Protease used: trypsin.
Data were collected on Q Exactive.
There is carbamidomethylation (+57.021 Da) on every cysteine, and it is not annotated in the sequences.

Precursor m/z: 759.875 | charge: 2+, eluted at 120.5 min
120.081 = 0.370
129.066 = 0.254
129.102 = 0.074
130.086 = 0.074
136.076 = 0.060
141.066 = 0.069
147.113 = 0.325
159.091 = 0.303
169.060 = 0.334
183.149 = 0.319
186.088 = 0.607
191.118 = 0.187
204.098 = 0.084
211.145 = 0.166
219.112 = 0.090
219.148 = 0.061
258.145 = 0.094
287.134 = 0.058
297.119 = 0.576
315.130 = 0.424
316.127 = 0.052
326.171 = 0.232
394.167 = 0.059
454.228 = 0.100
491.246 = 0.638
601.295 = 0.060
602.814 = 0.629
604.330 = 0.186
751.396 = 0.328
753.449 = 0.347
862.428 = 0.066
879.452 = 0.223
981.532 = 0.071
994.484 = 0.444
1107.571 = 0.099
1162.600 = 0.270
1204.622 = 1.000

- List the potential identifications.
  - EGQPLDQFISQEK | 99%

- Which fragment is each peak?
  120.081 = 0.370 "immonium F"
129.066 = 0.254 "?"
129.102 = 0.074 "y_1-H2O"
130.086 = 0.074 "y_1-NH3"
136.076 = 0.060 "?"
141.066 = 0.069 "?"
147.113 = 0.325 "y_1"
159.091 = 0.303 "?"
169.060 = 0.334 "b_2-H2O"
183.149 = 0.319 "internal-PL-CO"
186.088 = 0.607 "internal-GQ"
191.118 = 0.187 "?"
204.098 = 0.084 "?"
211.145 = 0.166 "internal-PL"
219.112 = 0.090 "?"
219.148 = 0.061 "?"
258.145 = 0.094 "y_2-H2O"
287.134 = 0.058 "a_3"
297.119 = 0.576 "b_3-H2O"
315.130 = 0.424 "b_3"
316.127 = 0.052 "?"
326.171 = 0.232 "internal-PLD"
394.167 = 0.059 "?"
454.228 = 0.100 "internal-QPLD"
491.246 = 0.638 "y_4"
601.295 = 0.060 "internal-PLDQF"
602.814 = 0.629 "y_10++"
604.330 = 0.186 "y_5"
751.396 = 0.328 "y_6"
753.449 = 0.347 "?"
862.428 = 0.066 "y_7-NH3"
879.452 = 0.223 "y_7"
981.532 = 0.071 "?"
994.484 = 0.444 "y_8"
1107.571 = 0.099 "y_9"
1162.600 = 0.270 "?"
1204.622 = 1.000 "y_10"

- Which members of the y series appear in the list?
  y1, y4, y5, y6, y7, y8, y9 and y10.

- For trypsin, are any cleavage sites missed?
  None.